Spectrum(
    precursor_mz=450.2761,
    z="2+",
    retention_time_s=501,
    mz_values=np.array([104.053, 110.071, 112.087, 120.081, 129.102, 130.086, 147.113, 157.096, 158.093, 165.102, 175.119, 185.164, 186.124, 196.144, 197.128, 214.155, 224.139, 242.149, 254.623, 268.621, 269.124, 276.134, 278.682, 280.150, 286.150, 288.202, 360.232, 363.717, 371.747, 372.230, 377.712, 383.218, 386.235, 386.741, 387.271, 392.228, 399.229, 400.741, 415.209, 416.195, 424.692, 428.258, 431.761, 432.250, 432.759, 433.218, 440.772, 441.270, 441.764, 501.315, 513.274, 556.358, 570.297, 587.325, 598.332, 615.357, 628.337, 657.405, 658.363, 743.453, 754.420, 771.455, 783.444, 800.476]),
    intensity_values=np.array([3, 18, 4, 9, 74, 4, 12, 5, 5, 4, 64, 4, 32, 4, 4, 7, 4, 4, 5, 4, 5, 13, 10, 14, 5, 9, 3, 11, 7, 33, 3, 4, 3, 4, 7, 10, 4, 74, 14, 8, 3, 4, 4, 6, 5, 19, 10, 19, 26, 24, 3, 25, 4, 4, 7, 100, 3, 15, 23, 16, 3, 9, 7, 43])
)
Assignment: VGKNNVLR (99%)
Modified residues: none; Molecular formula: C38H70N14O11; Monoisotopic mass: 898.5348 Da; Bonds covered: 7 of 7; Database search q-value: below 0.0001; Protein's organism: Akkermansia muciniphila; Measured neutral mass: 898.538 Da; Order not shown by the fragments: none
Explained peaks:
y1: 175.119
y2: 288.202
y3: 387.271
y4: 501.315
y5: 615.357
y6: 743.453
y6 2+: 372.230
y7: 800.476
y7 2+: 400.741
b2: 157.096
b5: 513.274
y1-NH3: 158.093
y5-NH3: 598.332
y6-NH3 2+: 363.717
y7-NH3: 783.444
y7-NH3 2+: 392.228
a2: 129.102
p-H2O 2+: 441.270
p-NH3 2+: 441.764
internal-GK: 186.124
imm. R-NH3: 112.087

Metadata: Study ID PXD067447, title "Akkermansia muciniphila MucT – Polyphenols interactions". Biological source: Akkermansia muciniphila ATCC BAA-835. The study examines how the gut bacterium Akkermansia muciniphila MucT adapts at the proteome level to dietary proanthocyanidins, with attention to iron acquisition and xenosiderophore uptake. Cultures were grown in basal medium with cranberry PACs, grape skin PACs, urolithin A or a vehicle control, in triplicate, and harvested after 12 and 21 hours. Sample conditions: strain: MucT (ATCC BAA-835); material: cells; medium: basal medium; treatment: vehicle control; time: 21 h. Enzyme used for proteolysis: trypsin. The spectra come from Orbitrap Exploris 480, and fragmentation was by HCD.